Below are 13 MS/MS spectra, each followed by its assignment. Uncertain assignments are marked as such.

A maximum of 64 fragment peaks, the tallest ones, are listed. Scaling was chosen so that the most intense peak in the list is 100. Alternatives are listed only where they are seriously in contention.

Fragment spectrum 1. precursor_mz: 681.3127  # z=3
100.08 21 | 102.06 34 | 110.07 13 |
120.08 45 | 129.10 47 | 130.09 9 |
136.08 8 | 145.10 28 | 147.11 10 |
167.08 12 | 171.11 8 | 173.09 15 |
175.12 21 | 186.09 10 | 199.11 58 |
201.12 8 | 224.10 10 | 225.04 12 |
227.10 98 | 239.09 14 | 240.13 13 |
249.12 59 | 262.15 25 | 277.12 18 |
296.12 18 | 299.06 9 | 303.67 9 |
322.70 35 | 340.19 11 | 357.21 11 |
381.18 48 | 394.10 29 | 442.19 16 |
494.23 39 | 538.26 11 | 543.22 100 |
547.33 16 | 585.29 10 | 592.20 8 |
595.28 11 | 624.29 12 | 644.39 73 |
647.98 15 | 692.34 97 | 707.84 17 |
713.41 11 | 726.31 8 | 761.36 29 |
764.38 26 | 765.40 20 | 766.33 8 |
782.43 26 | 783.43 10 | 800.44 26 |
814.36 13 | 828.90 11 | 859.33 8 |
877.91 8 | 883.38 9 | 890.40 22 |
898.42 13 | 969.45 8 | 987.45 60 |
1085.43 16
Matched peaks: none
Candidate: none found

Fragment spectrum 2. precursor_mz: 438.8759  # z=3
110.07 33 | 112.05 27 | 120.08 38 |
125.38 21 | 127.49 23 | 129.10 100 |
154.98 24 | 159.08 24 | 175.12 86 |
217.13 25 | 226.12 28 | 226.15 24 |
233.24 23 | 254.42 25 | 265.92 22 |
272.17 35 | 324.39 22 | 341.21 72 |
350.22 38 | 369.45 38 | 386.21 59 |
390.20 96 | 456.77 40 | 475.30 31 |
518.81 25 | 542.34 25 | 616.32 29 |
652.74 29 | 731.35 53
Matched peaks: none
Candidate: unassigned

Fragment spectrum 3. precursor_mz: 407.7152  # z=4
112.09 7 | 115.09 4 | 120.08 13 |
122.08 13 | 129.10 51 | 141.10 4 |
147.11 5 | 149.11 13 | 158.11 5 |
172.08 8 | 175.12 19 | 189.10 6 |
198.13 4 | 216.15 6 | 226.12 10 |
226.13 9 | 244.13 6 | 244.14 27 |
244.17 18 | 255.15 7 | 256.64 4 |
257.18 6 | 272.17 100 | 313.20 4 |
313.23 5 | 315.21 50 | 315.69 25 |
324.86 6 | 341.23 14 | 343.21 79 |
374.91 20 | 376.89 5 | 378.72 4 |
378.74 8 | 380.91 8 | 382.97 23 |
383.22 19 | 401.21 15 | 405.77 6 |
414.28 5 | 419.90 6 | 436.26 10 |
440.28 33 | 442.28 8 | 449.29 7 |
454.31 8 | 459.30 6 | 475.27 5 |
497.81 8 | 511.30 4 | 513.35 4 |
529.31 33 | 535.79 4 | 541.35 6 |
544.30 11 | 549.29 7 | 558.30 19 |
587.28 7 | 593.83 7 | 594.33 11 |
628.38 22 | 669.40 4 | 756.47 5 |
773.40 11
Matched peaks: none
Candidate: not identified

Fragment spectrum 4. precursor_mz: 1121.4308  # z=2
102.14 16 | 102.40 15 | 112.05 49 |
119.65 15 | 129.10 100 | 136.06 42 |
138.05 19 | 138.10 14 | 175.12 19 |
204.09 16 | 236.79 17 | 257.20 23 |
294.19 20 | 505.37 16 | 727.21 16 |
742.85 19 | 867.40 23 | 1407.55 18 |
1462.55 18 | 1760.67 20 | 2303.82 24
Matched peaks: none
Candidate: unidentified

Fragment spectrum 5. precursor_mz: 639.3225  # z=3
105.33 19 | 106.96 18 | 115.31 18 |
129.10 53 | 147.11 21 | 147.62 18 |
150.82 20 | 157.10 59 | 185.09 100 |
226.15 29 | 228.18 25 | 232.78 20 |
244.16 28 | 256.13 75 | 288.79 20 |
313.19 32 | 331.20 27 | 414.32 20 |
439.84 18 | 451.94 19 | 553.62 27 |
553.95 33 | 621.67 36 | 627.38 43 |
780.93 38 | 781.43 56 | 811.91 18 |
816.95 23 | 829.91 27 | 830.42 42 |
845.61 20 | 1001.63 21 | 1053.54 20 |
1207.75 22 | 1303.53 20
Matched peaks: none
Candidate: unknown

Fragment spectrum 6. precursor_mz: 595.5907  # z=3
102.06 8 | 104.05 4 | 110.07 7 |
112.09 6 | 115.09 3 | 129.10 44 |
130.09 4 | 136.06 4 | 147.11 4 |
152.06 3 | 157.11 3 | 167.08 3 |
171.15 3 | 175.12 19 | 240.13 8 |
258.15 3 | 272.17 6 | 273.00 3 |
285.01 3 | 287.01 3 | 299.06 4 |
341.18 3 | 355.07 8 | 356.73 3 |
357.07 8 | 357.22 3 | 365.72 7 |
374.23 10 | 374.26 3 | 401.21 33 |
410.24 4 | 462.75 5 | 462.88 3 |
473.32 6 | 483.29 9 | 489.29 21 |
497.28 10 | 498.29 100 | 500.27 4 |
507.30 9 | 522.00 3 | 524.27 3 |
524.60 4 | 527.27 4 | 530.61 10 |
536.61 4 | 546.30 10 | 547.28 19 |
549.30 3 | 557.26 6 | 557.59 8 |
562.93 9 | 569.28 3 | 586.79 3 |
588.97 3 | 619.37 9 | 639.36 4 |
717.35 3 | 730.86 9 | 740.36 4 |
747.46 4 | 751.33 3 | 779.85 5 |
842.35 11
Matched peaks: none
Candidate: not identified

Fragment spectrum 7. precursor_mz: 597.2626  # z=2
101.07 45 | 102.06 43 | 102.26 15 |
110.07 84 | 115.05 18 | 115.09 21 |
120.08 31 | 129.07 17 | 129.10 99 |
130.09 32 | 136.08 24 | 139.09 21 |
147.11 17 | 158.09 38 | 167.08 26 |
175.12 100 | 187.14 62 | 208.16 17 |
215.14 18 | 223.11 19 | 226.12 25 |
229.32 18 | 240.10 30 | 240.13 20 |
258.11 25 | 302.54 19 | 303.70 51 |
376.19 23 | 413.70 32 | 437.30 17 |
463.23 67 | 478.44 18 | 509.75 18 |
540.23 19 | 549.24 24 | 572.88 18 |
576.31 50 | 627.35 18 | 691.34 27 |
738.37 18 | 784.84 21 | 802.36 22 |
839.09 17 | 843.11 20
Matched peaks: none
Candidate: no peptide assigned

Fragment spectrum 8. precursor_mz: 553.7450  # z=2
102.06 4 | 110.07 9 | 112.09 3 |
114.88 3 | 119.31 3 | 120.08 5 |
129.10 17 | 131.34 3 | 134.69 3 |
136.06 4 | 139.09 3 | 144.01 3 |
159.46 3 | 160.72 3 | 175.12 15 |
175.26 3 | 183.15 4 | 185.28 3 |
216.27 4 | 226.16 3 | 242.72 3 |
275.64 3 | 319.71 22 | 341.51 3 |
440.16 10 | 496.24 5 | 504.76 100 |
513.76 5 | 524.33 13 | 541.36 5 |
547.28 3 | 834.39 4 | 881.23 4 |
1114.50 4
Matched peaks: none
Candidate: no reliable match

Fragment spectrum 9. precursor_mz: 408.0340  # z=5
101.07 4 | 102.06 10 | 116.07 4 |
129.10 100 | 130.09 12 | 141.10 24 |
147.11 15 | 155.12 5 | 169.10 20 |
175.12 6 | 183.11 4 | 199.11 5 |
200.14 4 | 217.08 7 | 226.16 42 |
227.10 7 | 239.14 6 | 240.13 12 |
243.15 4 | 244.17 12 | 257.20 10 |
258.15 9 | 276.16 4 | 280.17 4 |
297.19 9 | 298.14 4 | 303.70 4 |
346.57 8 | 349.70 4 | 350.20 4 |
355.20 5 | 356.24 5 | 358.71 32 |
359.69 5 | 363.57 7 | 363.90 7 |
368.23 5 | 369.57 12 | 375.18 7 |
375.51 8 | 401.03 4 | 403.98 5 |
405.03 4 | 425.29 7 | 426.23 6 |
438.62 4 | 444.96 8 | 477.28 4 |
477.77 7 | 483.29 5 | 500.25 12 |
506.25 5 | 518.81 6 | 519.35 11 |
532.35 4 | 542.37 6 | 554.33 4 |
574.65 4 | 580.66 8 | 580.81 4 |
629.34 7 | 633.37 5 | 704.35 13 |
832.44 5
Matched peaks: none
Candidate: unassigned

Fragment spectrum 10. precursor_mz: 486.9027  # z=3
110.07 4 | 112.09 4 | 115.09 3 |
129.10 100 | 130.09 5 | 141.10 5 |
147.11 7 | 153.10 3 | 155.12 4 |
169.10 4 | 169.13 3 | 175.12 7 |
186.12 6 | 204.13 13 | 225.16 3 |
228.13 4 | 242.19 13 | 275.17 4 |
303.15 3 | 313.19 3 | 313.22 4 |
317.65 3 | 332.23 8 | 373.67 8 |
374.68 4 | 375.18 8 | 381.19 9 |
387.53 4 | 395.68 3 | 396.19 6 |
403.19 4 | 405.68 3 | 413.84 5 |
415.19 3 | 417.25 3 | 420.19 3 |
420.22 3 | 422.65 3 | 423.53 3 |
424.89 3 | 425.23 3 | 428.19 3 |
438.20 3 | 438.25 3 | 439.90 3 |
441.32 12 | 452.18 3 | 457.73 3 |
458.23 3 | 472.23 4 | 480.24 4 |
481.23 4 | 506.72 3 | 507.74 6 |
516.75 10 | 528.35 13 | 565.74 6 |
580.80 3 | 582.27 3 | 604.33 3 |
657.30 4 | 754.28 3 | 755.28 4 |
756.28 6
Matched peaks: none
Candidate: unknown

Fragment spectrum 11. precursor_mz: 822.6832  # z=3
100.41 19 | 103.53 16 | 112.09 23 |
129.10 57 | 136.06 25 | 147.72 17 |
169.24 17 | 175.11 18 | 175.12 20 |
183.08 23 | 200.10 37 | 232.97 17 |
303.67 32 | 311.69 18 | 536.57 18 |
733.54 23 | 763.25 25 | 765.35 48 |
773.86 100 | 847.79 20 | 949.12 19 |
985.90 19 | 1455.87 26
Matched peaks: none
Candidate: no peptide assigned

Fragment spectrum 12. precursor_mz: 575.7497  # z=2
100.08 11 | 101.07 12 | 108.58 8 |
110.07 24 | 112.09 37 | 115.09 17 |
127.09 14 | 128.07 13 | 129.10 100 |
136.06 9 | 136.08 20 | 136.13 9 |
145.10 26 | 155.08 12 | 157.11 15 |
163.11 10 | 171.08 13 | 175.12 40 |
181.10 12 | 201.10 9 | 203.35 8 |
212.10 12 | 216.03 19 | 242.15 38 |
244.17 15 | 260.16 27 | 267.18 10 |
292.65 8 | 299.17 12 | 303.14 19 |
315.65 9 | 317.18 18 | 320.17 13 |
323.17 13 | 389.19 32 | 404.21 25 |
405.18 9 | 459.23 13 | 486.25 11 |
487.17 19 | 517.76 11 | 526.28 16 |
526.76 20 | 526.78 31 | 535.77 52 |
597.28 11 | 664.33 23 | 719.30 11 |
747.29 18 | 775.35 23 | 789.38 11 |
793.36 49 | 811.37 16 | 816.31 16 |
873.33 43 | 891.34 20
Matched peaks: none
Candidate: unassigned

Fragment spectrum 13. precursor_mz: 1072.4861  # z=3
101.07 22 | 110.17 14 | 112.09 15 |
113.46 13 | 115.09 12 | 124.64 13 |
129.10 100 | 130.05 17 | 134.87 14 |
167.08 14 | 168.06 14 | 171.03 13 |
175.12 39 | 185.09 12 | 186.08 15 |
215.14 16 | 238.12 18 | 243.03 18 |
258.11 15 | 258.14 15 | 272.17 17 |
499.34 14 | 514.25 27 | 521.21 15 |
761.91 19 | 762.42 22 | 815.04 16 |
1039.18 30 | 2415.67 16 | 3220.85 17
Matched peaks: none
Candidate: no reliable match

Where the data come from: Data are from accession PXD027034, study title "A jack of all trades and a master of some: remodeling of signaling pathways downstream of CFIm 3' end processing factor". The sample was taken from Homo sapiens. The peptides were measured on Q Exactive HF.